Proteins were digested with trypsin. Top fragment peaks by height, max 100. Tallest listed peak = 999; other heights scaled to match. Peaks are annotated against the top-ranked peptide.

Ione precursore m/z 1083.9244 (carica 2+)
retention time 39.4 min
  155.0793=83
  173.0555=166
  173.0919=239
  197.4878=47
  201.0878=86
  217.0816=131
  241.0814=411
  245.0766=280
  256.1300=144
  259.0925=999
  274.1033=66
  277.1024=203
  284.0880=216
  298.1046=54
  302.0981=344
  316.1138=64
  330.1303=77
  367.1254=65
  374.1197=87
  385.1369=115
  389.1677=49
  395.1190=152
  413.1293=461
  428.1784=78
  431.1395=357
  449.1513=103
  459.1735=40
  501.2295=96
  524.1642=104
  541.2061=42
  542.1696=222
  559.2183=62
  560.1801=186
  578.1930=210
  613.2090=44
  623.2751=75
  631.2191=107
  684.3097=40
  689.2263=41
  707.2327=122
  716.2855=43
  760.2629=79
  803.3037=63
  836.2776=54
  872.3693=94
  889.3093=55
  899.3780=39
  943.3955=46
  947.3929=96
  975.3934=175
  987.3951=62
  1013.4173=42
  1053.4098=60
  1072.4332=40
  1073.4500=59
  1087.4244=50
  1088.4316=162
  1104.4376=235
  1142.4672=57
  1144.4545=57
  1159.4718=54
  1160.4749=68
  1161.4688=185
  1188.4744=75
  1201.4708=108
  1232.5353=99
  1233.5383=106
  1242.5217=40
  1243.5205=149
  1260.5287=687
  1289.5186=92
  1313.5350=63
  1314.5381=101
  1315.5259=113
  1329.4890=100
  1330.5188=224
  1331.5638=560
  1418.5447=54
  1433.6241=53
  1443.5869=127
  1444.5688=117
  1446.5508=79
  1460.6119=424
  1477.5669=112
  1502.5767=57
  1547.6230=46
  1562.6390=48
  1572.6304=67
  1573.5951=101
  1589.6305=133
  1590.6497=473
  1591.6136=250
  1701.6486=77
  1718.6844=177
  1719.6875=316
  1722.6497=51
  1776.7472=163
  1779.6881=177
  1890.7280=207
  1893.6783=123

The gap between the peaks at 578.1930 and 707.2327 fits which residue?
A difference of 129.0397 is observed; it matches glutamate (E), residue mass 129.0426.

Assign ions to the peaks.
155.0793 -> b2-H2O, 173.0555 -> internal-DG, 173.0919 -> b2, 201.0878 -> internal-AE, 217.0816 -> internal-TD, 245.0766 -> internal-DE, 256.1300 -> b3-H2O, 259.0925 -> y2-H2O, 274.1033 -> internal-TDG, 277.1024 -> y2, 284.0880 -> internal-EGD-H2O, 298.1046 -> internal-EEG-H2O, 302.0981 -> internal-EGD, 316.1138 -> internal-EEG, 330.1303 -> internal-AEE, 374.1197 -> y3-H2O, 389.1677 -> b4, 428.1784 -> b5-H2O, 431.1395 -> y4-H2O, 449.1513 -> y4, 459.1735 -> internal-AEEE, 559.2183 -> b6-H2O, 560.1801 -> y5-H2O, 578.1930 -> y5, 689.2263 -> y6-H2O, 707.2327 -> y6, 836.2776 -> y7, 889.3093 -> y8-H2O, 975.3934 -> b9, 1087.4244 -> b10-NH3, 1104.4376 -> b10, 1144.4545 -> b11-NH3, 1161.4688 -> b11, 1232.5353 -> a12, 1233.5383 -> a12 13C, 1242.5217 -> b12-H2O, 1243.5205 -> b12-NH3, 1260.5287 -> b12, 1313.5350 -> b13-H2O, 1314.5381 -> b13-NH3, 1329.4890 -> y12, 1331.5638 -> b13, 1443.5869 -> b14-NH3, 1460.6119 -> b14, 1572.6304 -> b15-NH3, 1573.5951 -> y14-NH3, 1589.6305 -> b15, 1701.6486 -> b16-NH3, 1718.6844 -> b16, 1719.6875 -> b16 13C, 1890.7280 -> b18, 1893.6783 -> y17

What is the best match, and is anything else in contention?
ATTDGMNFHEGVAEEEGDEE
Confidence: high, 99%

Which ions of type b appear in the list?
b2, b4, b9, b10, b11, b12, b13, b14, b15, b16 and b18.